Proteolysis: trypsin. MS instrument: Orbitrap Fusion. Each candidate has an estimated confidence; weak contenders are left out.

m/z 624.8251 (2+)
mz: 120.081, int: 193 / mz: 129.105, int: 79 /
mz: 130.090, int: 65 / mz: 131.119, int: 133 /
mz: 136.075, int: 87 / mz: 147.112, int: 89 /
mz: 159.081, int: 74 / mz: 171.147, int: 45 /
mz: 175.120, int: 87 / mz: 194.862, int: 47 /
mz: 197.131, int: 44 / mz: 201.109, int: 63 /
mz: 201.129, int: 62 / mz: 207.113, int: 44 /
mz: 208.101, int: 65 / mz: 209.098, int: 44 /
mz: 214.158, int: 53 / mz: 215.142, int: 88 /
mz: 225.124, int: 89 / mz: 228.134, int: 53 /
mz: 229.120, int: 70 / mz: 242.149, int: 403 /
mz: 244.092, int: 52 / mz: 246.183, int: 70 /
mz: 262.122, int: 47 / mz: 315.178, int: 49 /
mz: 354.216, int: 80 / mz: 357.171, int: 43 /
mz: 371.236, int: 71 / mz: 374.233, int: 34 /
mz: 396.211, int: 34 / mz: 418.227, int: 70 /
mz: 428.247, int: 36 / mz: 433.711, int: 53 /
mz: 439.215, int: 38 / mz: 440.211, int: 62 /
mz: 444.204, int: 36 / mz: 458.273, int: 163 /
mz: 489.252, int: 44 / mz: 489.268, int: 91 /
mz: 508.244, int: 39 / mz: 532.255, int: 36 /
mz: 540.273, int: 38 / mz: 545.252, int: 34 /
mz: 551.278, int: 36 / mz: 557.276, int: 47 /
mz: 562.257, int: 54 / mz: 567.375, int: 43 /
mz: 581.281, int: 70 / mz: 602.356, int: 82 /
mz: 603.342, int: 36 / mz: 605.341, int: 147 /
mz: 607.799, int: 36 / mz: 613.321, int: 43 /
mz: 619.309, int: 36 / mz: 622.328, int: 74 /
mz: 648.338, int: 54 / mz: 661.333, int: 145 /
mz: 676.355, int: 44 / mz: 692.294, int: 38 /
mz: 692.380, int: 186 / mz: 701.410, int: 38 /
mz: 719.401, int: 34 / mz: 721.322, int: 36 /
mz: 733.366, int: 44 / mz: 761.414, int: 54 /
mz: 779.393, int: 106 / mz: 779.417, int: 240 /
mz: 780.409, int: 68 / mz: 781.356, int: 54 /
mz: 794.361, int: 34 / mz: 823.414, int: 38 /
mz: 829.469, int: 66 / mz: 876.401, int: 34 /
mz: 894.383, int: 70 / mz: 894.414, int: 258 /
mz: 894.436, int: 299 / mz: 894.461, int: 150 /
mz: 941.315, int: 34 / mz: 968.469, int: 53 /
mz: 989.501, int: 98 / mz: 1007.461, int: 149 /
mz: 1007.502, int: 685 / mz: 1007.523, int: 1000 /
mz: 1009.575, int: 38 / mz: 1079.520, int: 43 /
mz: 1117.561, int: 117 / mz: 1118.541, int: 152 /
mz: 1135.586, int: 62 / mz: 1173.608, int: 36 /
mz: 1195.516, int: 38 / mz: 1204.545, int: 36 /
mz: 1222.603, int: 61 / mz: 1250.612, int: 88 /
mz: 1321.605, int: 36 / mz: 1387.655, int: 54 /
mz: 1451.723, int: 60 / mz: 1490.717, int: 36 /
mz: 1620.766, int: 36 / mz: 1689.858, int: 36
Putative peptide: LQLDSSFSPVR, 90%
Modifications: none | Formula: C55H89N15O18 | Theoretical neutral mass: 1247.6510 Da | Error: -12.3 ppm | Bonds covered: 9 of 10 | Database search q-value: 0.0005 | Measured neutral mass: 1247.636 Da
Peaks accounted for: 1007.523 -> y9, 242.149 -> b2, 894.436 -> y8, 120.081 -> F immonium, 692.380 -> y6, 458.273 -> y4, 1118.541 -> y10-NH3, 605.341 -> y5, 1117.561 -> y10-H2O, 779.393 -> y7, 989.501 -> y9-H2O, 225.124 -> b2-NH3, 175.120 -> y1, 354.216 -> y3-NH3, 371.236 -> y3, 1135.586 -> y10, 214.158 -> a2, 540.273 -> b5-NH3